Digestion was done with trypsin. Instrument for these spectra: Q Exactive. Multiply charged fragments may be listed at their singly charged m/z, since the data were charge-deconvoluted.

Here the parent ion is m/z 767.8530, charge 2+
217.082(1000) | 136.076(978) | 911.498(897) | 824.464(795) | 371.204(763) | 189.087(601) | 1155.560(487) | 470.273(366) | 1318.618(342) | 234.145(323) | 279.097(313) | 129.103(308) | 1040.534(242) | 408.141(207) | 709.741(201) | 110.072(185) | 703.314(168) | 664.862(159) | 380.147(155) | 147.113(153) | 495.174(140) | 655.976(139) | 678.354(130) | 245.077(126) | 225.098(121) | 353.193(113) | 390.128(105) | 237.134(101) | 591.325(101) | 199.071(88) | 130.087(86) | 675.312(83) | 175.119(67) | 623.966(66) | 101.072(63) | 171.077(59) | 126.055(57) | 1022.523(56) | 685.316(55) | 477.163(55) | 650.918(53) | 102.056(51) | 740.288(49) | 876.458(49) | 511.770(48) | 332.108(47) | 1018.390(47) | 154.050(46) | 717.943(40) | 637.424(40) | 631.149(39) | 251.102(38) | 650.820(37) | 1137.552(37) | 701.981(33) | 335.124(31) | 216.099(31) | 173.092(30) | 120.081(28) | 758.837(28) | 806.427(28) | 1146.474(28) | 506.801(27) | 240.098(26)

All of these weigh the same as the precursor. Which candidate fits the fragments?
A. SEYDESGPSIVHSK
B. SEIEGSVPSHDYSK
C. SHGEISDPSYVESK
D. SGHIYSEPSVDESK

Selected: A, SEYDESGPSIVHSK. For the b and y ions, the match counts are 12 for A, 4 for B, 3 for C and 2 for D.

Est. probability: 0.99
Fragment ions:
  102.06 E immonium
  110.07 H immonium
  129.10 y1-H2O
  130.09 y1-NH3
  136.08 Y immonium
  147.11 y1
  189.09 a2
  199.07 b2-H2O
  217.08 b2
  225.10 internal HS
  234.15 y2
  237.13 internal VH
  245.08 internal DE
  251.10 internal YD-CO
  279.10 internal YD
  332.11 internal DES
  353.19 y3-H2O
  371.20 y3
  380.15 b3
  390.13 internal EYD-H2O
  408.14 internal EYD
  470.27 y4
  477.16 b4-H2O
  495.17 b4
  511.77 y10-H2O^2+
  650.82 y12-H2O^2+
  824.46 y8
  911.50 y9
  1022.52 y10-H2O
  1040.53 y10
  1137.55 y11-H2O
  1155.56 y11
  1318.62 y12